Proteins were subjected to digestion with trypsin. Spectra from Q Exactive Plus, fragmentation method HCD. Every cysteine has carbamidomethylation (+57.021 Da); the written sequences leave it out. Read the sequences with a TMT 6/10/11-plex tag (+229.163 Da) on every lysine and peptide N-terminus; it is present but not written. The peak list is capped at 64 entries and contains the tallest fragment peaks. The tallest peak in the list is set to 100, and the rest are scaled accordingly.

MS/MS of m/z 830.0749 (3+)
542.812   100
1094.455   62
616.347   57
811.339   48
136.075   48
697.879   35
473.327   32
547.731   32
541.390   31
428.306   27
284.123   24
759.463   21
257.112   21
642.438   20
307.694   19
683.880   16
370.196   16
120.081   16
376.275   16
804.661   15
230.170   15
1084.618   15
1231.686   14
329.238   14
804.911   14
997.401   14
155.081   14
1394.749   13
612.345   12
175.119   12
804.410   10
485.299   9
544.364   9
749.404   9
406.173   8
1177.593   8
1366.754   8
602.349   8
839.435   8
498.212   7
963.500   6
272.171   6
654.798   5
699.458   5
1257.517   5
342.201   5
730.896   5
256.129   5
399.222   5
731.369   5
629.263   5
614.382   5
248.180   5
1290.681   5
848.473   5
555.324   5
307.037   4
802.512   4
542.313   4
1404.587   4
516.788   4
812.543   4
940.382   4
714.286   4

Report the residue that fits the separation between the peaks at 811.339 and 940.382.
They sit 129.043 apart, and that matches glutamate (E) (residue mass 129.043).

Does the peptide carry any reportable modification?
The answer is no.

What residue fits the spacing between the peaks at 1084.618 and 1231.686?
The observed gap, 147.068, agrees with the residue mass of phenylalanine (F), 147.068.

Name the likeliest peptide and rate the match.
1) RLDILEDFYPGEPSEYCR, 99%

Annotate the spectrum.
| m/z | ion |
|---|---|
| 120.081 | immonium F |
| 136.075 | immonium Y |
| 155.081 | int PG |
| 175.119 | y1 |
| 230.170 | whole tag |
| 284.123 | int PGE |
| 307.694 | b3^2+ |
| 342.201 | int LDI |
| 406.173 | y6^2+ |
| 485.299 | b6^2+ |
| 498.212 | y3 |
| 542.812 | b7^2+ |
| 547.731 | y9^2+ |
| 614.382 | b3 |
| 616.347 | b8^2+ |
| 629.263 | y10^2+ |
| 697.879 | b9^2+ |
| 714.286 | y5 |
| 811.339 | y6 |
| 839.435 | b12^2+ |
| 940.382 | y7 |
| 997.401 | y8 |
| 1084.618 | b7 |
| 1094.455 | y9 |
| 1231.686 | b8 |
| 1257.517 | y10 |
| 1366.754 | a9 |
| 1394.749 | b9 |
| 1404.587 | y11 |

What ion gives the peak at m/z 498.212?
At m/z 498.212 the ion is y3, which denotes the last 3 residues (YCR), charge 1+.

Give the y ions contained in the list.
y1, y3, y5, y6, y7, y8, y9, y10 and y11.

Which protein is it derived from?
Gamma-glutamylcyclotransferase (E8L03_04625, A0ABX6NCC8), residues 117 to 134; number of other genes with the same peptide: 1.